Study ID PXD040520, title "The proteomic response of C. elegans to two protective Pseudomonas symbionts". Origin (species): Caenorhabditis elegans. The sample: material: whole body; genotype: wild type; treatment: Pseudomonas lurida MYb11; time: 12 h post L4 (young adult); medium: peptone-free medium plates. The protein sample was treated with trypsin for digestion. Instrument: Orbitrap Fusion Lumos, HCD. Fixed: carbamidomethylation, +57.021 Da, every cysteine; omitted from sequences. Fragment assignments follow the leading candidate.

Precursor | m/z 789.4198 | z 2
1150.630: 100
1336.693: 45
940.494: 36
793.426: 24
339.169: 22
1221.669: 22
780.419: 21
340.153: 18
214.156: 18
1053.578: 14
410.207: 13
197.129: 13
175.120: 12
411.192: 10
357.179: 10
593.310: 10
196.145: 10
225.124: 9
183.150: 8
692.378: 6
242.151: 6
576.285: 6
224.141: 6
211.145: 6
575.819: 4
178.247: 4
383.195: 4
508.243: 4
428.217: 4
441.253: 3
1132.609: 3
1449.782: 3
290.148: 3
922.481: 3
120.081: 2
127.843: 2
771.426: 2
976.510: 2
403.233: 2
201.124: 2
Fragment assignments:
* 120.081 = imm(F)
* 175.120 = y1
* 183.150 = PL-CO internal
* 201.124 = TV internal
* 211.145 = PL internal
* 214.156 = a2
* 224.141 = b2-H2O
* 225.124 = b2-NH3
* 242.151 = b2
* 290.148 = y2
* 339.169 = b3-H2O
* 340.153 = b3-NH3
* 357.179 = b3
* 403.233 = y3
* 410.207 = b4-H2O
* 411.192 = b4-NH3
* 428.217 = b4
* 508.243 = b5-NH3
* 575.819 = y9++
* 576.285 = y4-NH3
* 593.310 = y4
* 692.378 = y5
* 780.419 = precursor-H2O++
* 793.426 = y6
* 922.481 = y7-H2O
* 940.494 = y7
* 1053.578 = y8
* 1150.630 = y9
* 1221.669 = y10
* 1336.693 = y11
* 1449.782 = y12
Proposed peptide: QLDAPLFTVW(+3.99)LDR, probability 0.90
Theoretical neutral mass: 1576.8249 Da | Neutral mass: 1576.825 Da | Stretches of unproven order: none